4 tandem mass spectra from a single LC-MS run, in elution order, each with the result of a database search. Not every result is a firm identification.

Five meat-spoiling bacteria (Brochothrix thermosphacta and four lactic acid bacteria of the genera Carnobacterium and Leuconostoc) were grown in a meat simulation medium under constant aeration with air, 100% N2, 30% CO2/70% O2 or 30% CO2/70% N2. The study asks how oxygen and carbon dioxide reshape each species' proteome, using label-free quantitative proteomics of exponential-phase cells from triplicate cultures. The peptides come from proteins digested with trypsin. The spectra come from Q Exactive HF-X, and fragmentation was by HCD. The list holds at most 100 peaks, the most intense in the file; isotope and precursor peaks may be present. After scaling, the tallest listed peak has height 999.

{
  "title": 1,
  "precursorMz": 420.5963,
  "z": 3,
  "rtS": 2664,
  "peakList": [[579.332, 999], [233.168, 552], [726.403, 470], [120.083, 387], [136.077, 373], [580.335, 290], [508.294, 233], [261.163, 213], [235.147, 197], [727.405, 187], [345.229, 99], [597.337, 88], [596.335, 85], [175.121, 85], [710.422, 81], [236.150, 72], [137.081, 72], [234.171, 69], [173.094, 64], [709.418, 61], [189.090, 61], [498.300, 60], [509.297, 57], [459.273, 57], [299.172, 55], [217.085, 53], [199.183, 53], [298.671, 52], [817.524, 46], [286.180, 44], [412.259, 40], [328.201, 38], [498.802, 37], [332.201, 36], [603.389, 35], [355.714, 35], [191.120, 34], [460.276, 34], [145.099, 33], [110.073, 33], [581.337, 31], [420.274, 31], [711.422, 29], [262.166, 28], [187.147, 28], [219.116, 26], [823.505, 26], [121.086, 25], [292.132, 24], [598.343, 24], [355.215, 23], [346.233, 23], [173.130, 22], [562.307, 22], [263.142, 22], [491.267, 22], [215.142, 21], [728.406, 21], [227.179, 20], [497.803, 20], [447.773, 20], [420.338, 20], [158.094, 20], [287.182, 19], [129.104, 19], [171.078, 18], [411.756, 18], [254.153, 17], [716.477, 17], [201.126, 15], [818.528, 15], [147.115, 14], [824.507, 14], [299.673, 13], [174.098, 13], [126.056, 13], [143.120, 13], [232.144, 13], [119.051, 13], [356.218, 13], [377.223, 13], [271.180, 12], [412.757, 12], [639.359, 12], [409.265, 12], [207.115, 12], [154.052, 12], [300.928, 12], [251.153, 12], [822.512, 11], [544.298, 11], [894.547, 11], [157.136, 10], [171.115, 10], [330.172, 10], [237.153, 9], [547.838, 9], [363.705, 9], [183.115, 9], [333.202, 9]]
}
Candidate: SELLTITNLKK
Chance of being right: 0.90
Mods: none; Calculated monoisotopic mass: 1258.7497 Da; Neutral mass: 1258.767 Da; Residues whose order the peaks leave open: S1-E2, T7-K10
Peaks accounted for:
147.12  y1
603.39  y5
716.48  y6
817.52  y7
409.27  y7²⁺
217.09  b2
330.17  b3
129.10  y1-H2O
189.09  a2
818.53  y7 isotope
Likely interfering peptide: YVTAILHNIGR/3 at m/z 419.58, with y1 175.12, y2 232.14, b2 263.14, y3 345.23, y4 459.27, y5 596.34, y6 709.42

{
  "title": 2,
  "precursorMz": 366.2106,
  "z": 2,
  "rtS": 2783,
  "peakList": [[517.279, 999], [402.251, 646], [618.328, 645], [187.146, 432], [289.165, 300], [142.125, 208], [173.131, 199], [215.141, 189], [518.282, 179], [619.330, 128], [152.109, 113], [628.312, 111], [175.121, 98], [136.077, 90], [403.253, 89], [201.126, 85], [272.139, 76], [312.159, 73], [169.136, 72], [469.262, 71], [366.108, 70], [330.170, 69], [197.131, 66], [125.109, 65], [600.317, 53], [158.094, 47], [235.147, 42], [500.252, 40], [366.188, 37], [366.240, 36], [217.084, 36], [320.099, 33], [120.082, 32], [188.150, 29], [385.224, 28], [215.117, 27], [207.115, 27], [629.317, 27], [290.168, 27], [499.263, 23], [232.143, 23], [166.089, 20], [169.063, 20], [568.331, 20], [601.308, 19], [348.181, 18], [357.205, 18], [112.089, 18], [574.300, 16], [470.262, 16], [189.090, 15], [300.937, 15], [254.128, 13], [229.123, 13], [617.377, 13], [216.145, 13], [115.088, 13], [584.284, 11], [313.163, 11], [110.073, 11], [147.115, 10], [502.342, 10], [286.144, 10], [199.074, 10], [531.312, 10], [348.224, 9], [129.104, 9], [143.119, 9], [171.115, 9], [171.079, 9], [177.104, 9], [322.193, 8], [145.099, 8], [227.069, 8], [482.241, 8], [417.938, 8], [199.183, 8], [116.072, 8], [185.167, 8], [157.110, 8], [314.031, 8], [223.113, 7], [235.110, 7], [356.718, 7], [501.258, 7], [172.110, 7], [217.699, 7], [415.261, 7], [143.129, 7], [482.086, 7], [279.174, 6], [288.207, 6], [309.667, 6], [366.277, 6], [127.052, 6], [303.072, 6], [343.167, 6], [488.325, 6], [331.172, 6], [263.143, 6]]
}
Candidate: no peptide assigned
Neutral mass: 730.407 Da

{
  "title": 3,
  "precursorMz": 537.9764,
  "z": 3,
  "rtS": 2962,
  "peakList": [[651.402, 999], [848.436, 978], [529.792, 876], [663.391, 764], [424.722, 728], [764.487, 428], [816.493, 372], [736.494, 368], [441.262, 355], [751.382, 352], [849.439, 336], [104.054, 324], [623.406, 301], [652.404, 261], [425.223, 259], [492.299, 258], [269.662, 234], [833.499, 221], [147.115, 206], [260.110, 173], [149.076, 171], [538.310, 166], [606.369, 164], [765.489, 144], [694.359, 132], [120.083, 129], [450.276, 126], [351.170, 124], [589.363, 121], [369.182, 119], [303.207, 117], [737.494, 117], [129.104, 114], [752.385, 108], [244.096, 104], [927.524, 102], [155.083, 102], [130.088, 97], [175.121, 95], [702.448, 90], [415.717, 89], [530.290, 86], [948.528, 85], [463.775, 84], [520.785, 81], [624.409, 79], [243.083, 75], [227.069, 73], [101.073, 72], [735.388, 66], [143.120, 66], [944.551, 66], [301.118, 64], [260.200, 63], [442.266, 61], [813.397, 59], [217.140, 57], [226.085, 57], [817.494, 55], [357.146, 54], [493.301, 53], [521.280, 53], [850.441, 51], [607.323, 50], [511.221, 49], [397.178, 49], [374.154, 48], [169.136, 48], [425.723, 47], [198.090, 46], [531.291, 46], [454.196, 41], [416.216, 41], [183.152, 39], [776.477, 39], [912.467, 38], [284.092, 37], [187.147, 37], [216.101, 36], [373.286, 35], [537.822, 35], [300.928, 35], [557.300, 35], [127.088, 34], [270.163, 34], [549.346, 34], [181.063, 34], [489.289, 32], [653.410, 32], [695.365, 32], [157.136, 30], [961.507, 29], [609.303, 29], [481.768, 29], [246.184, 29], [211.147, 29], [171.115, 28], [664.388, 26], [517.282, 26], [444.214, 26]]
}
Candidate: RANVPIIPGSDGFIR
Chance of being right: 0.99
Mods: none; Calculated monoisotopic mass: 1610.8893 Da; Neutral mass: 1610.907 Da; Residues whose order the peaks leave open: R1-V4, G12-I14
Peaks accounted for:
175.12  y1
492.30  y4
607.32  y5
694.36  y6
751.38  y7
848.44  y8
424.72  y8²⁺
441.26  b4
269.66  b5²⁺
651.40  b6
764.49  b7
415.72  y8-H2O²⁺
623.41  a6
736.49  a7
357.15  int(PGSD)
120.08  F immonium
270.16  b5²⁺ isotope
416.22  y8-H2O²⁺ isotope
425.22  y8²⁺ isotope
425.72  y8²⁺ 2nd isotope
442.27  b4 isotope
493.30  y4 isotope
624.41  a6 isotope
652.40  b6 isotope
653.41  b6 2nd isotope
695.37  y6 isotope
737.49  a7 isotope
752.39  y7 isotope
765.49  b7 isotope
849.44  y8 isotope
850.44  y8 2nd isotope
Likely interfering peptide: QDGLGGVFGVK/2 at m/z 538.80, with y1 147.12, b2 244.10, y2 246.18, b3 301.12, y3 303.21, y4 450.28, y5 549.35, y6 606.37, y7 663.39, y8 776.48, y9 833.50, y10 948.53

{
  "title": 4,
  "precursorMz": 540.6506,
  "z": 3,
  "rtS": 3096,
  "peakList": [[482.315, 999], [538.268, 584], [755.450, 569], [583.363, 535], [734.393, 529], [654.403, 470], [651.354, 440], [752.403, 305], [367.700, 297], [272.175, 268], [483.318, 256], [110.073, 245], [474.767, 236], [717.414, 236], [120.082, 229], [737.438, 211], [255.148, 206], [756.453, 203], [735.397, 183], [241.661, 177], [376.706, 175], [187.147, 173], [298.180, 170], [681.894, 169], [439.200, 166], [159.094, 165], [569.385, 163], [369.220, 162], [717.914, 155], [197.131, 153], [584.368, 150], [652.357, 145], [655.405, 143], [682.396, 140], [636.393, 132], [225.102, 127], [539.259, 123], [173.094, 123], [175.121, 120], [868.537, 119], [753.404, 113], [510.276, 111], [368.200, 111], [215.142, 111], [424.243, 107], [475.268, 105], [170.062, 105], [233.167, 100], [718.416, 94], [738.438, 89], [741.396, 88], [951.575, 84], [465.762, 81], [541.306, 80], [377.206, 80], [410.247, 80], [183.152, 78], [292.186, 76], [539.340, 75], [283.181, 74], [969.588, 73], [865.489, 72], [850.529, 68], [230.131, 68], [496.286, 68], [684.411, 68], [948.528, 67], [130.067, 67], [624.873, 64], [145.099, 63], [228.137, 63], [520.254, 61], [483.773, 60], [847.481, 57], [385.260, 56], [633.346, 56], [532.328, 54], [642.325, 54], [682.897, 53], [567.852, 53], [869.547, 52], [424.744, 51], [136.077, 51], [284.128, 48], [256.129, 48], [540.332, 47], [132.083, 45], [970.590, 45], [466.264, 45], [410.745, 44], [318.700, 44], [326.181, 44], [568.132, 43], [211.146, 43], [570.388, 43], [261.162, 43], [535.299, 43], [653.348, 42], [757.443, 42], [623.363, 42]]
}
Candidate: HSVDVLTLTATPIPR
Chance of being right: 0.99
Mods: none; Calculated monoisotopic mass: 1618.9043 Da; Neutral mass: 1618.930 Da; Residues whose order the peaks leave open: H1-S2, V3-D4
Peaks accounted for:
175.12  y1
272.18  y2
385.26  y3
482.32  y4
241.66  y4²⁺
583.36  y5
292.19  y5²⁺
654.40  y6
755.45  y7
868.54  y8
969.59  y9
225.10  b2
439.20  b4
538.27  b5
651.35  b6
326.18  b6²⁺
752.40  b7
376.71  b7²⁺
865.49  b8
483.77  b9²⁺
255.15  y2-NH3
283.18  y5-H2O²⁺
636.39  y6-H2O
318.70  y6-H2O²⁺
737.44  y7-H2O
369.22  y7-H2O²⁺
850.53  y8-H2O
951.58  y9-H2O
520.25  b5-H2O
633.35  b6-H2O
734.39  b7-H2O
367.70  b7-H2O²⁺
847.48  b8-H2O
424.24  b8-H2O²⁺
948.53  b9-H2O
474.77  b9-H2O²⁺
510.28  a5
623.36  a6
145.10  int(TA-CO)
173.09  int(TA)
183.15  int(PI-CO)
187.15  int(LT-CO)
197.13  int(LT-H2O)
211.15  int(PI)
215.14  int(LT)
110.07  H immonium
368.20  b7-H2O²⁺ isotope
377.21  b7²⁺ isotope
424.74  b8-H2O²⁺ isotope
475.27  b9-H2O²⁺ isotope
483.32  y4 isotope
584.37  y5 isotope
652.36  b6 isotope
655.41  y6 isotope
735.40  b7-H2O isotope
738.44  y7-H2O isotope
753.40  b7 isotope
756.45  y7 isotope
869.55  y8 isotope
970.59  y9 isotope